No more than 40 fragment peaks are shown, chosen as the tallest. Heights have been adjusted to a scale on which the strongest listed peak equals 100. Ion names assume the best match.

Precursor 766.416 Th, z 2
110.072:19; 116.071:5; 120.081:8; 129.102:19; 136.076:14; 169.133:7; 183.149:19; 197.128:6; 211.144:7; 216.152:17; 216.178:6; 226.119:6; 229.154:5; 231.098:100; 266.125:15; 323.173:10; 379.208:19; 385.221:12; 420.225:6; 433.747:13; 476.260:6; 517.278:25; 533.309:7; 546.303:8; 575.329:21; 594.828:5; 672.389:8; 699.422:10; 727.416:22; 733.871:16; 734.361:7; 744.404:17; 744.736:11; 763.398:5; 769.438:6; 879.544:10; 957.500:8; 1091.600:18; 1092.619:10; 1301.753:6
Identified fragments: 231.098 (y2), 763.398 (y7), 957.500 (y9), 266.125 (b3), 379.208 (b4), 476.260 (b5), 575.329 (b6), 672.389 (b7), 769.438 (b8), 385.221 (b8 2+), 433.747 (b9 2+), 1091.600 (b11), 546.303 (b11 2+), 594.828 (b12 2+), 169.133 (internal PV-CO), 183.149 (internal LP-CO), 197.128 (internal PV), 211.144 (internal LP), 226.119 (internal PQ), 323.173 (internal PPQ), 420.225 (internal PPPQ), 517.278 (internal PPPPQ), 533.309 (internal PPQPI), 110.072 (imm H)
Leading candidate: GAHLPVPPPPQPIPD (almost certain, 99%)
Formula: C72H110N18O19 | Calculated monoisotopic mass: 1530.8195 Da | Bonds covered: 10 of 14 | Stretches of unproven order: G1-H3, P10-Q11, P14-D15

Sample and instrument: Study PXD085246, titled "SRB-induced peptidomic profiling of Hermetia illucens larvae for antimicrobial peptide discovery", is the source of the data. This one is from Hermetia illucens. Protease: none. The instrument in this experiment was Q Exactive HF-X; ions were fragmented by HCD.